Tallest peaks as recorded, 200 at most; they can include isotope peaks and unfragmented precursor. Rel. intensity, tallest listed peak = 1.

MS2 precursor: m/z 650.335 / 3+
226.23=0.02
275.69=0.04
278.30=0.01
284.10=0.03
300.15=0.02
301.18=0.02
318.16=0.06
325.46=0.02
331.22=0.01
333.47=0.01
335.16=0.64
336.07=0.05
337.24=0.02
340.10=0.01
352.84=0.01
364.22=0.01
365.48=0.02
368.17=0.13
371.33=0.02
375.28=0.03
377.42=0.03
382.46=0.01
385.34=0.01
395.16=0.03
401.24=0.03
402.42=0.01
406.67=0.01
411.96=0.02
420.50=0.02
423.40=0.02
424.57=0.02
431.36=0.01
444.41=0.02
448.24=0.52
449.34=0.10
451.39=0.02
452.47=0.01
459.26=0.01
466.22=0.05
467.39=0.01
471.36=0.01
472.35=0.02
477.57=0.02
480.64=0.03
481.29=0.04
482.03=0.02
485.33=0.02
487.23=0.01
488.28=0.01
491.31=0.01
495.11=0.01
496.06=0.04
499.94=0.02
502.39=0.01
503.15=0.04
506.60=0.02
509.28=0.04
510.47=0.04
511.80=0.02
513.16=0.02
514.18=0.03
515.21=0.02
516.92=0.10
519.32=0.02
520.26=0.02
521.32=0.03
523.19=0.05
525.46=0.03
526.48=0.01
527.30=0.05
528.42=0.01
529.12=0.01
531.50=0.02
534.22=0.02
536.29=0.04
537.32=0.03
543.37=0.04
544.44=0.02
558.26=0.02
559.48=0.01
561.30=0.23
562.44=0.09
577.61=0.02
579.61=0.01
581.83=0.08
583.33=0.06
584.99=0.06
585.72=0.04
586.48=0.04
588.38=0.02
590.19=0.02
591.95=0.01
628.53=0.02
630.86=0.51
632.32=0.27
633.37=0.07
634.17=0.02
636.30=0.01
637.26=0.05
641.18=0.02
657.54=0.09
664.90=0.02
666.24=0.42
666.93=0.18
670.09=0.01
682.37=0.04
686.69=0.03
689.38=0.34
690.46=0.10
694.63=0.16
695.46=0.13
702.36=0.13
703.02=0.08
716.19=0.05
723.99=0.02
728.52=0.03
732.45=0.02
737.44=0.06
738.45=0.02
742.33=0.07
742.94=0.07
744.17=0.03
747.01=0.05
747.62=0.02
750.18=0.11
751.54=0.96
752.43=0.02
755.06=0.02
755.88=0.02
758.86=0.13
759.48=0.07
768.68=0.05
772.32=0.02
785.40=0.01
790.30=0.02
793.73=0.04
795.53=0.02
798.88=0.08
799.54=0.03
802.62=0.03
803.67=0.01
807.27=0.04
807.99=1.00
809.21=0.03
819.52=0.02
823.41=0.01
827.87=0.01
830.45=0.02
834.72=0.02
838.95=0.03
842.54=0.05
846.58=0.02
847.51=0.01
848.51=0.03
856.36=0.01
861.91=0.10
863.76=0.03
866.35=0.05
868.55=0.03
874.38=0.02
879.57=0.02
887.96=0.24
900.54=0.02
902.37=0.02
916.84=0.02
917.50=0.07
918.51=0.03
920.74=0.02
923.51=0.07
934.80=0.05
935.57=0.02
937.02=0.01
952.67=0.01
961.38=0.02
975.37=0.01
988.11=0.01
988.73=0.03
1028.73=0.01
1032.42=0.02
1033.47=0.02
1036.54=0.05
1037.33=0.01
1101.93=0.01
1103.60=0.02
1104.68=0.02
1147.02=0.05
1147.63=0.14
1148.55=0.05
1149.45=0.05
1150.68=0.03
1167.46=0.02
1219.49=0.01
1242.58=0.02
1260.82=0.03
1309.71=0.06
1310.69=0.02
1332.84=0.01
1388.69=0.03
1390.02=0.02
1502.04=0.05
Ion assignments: 807.99 b16^2, 751.54 b15^2, 335.16 y2, 448.24 y3, 630.86 b12^2, 666.24 b13^2, 689.38 y6, 887.96 b17^2, 561.30 y4, 1147.63 b11, 702.36 b15-H3PO4^2, 758.86 b16-H3PO4^2, 368.17 b4-H3PO4, 516.92 b10^2, 690.46 y6 isotope, 861.91 y16^2, 449.34 y3 isotope, 562.44 y4 isotope, 657.54 b13-H2O^2, 581.83 b12-H3PO4^2, 917.50 y8, 1148.55 b11 isotope, 466.22 b4, 481.29 b9^2, 536.29 b6-H3PO4, 848.51 b8, 838.95 b17-H3PO4^2, 1388.69 b14, 918.51 y8 isotope, 395.16 b3, 961.38 b9, 467.39 b4 isotope
Best candidate: NLS[+79.9663]APALTLADIAGLLC[+57.0215]R (0.90) / NLSAPALT[+79.9663]LADIAGLLC[+57.0215]R (0.05)
Localization is not certain.
Elemental formula: C81H142N23O28PS
Matched intensity: 56%
Measured neutral mass: 1947.983 Da
Residues the ladder does not order: N1-L2, P5-T8

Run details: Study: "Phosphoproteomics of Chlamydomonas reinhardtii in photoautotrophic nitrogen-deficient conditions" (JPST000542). Conditions of this sample: organism: Chlamydomonas reinhardtii; material: cells; medium: photoautotrophic, nitrogen-deficient, air with 5% CO2. The proteins had been digested by trypsin. Data acquired on LTQ Orbitrap. The fragment scans are low resolution (about ±0.5 m/z).